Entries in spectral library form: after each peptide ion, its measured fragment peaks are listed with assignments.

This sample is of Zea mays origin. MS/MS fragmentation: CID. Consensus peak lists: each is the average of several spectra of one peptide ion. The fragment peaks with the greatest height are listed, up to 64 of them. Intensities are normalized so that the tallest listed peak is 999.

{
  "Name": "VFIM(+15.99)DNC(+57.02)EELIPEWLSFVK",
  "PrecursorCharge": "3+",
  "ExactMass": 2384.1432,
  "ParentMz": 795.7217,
  "peaks": [[413.176, 43, "int. PEW"], [480.275, 77, "y4"], [503.265, 325, "y8^2+"], [507.258, 49, "b4"], [559.809, 57, "y9^2+"], [569.206, 51], [577.720, 106], [593.356, 60, "y5"], [634.264, 74], [736.320, 76, "b6"], [760.355, 60, "int. PEWLSF"], [779.434, 132, "y6"], [859.419, 59], [896.354, 77, "b7"], [908.475, 95, "y7"], [1005.527, 999, "y8"], [1025.393, 89, "b8"], [1118.611, 67, "y9"], [1154.435, 289, "b9"], [1267.519, 144, "b10"]]
}
Certainty: high, 99%